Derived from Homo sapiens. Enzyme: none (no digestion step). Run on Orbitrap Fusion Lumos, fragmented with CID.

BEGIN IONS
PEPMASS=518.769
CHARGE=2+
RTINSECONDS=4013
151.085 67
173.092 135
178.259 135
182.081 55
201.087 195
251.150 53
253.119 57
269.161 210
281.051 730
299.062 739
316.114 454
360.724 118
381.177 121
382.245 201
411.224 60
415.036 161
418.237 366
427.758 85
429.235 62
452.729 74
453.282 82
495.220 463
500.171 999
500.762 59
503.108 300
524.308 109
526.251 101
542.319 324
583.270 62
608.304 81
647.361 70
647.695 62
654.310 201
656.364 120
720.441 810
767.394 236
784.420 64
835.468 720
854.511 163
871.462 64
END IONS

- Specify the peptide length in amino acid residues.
  The peptide is 9 residues long.

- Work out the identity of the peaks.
  253.119	y(2)
381.177	y(3)
495.220	y(4)
608.304	y(5)
429.235	b(4)
542.319	b(5)
656.364	b(6)
784.420	b(7)
411.224	b(4)-18
524.308	b(5)-18
767.394	b(7)-17

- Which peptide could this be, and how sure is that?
  VESILNQSF
Certainty: confident
Probably co-isolated: AEDPLGAIHL [z=2] - b(2) 201.087, y(2) 269.161, b(3) 316.114, y(3) 382.245, y(4) 453.282, b(5) 526.251, b(6) 583.270, b(7) 654.310, y(7) 720.441, y(8) 835.468